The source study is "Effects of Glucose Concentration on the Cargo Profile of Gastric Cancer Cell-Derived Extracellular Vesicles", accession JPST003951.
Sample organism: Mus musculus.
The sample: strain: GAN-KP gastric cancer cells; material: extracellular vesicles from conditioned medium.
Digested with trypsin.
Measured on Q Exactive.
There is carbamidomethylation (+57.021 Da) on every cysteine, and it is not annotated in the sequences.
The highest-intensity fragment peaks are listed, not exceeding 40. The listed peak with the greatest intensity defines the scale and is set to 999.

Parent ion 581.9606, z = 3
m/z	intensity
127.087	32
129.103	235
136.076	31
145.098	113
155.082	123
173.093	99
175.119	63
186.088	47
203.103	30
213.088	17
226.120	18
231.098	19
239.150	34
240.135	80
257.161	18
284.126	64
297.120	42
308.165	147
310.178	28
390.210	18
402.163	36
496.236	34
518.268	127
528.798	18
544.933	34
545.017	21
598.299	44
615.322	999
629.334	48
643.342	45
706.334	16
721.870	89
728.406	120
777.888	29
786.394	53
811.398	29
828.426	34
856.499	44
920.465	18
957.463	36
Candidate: ATEGQGSEQKIPGATNR (99%)
PTMs: none; Elemental formula: C70H118N24O28; Intensity explained: 75%; Bond coverage: 9 of 16; Protein match: Antithrombin-III (SERPINC1, P41361); Location: 63-79
Interpreted peaks: {"145.098": "a2", "155.082": "b2-H2O", "173.093": "b2", "175.119": "y1", "186.088": "int GQ", "203.103": "int TE-CO", "213.088": "int TE-H2O", "226.120": "int PGA", "231.098": "int TE", "257.161": "int QK", "284.126": "b3-H2O", "308.165": "y6++", "390.210": "y3", "402.163": "int QGSE", "518.268": "y5", "598.299": "y6-NH3", "615.322": "y6", "629.334": "y12++", "721.870": "y14++", "728.406": "y7", "777.888": "y15-NH3++", "786.394": "y15++", "856.499": "y8"}